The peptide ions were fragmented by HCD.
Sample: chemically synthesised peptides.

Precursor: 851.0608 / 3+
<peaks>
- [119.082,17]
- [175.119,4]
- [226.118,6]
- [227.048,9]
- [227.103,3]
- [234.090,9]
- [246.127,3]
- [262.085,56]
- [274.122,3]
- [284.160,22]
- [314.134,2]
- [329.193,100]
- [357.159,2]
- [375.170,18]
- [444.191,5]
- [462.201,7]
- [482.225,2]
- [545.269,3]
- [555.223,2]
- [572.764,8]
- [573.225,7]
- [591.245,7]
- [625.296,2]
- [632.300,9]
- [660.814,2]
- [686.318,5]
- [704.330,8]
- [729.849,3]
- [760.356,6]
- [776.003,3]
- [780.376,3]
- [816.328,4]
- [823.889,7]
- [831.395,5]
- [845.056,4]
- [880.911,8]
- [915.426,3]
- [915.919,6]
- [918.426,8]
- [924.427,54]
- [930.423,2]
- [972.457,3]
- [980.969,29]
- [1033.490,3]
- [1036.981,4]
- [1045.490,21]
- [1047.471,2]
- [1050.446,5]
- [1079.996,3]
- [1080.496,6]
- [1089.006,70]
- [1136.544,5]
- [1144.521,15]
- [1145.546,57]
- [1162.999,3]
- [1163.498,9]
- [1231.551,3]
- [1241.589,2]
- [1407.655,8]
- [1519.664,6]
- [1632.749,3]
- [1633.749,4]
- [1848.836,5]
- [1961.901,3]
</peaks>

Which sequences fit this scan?
1. TC[+57.0215]LSEISNSTRASPESAQSTDPGR	firm, 99%

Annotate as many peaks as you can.
175.119 = y1, 227.103 = internal PE, 234.090 = a2, 246.127 = internal C[+57.0215]L-CO, 262.085 = b2, 274.122 = internal C[+57.0215]L, 314.134 = internal SPE, 329.193 = y3, 357.159 = b3-H2O, 375.170 = b3, 444.191 = b4-H2O, 462.201 = b4, 545.269 = y5, 572.764 = y11 2+, 591.245 = b5, 625.296 = b11 2+, 632.300 = y6, 660.814 = b12 2+, 686.318 = b6-H2O, 704.330 = b6, 729.849 = y14 2+, 760.356 = y7, 780.376 = y15 2+, 823.889 = y16 2+, 831.395 = y8, 845.056 = precursor-H2O 3+, 880.911 = y17 2+, 915.426 = y18-H2O 2+, 915.919 = y18-NH3 2+, 918.426 = y9, 924.427 = y18 2+, 972.457 = y19-NH3 2+, 980.969 = y19 2+, 1036.981 = y20-NH3 2+, 1045.490 = y20 2+, 1047.471 = y10, 1079.996 = y21-H2O 2+, 1080.496 = y21-NH3 2+, 1089.006 = y21 2+, 1136.544 = y22-H2O 2+, 1144.521 = y11, 1145.546 = y22 2+, 1231.551 = y12, 1407.655 = b13, 1633.749 = b15

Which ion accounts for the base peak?
m/z 329.193: y3, the last 3 residues (PGR), charge 1+.

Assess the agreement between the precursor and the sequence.
The calculated value is m/z 851.0612, and the resulting error is -0.4 ppm.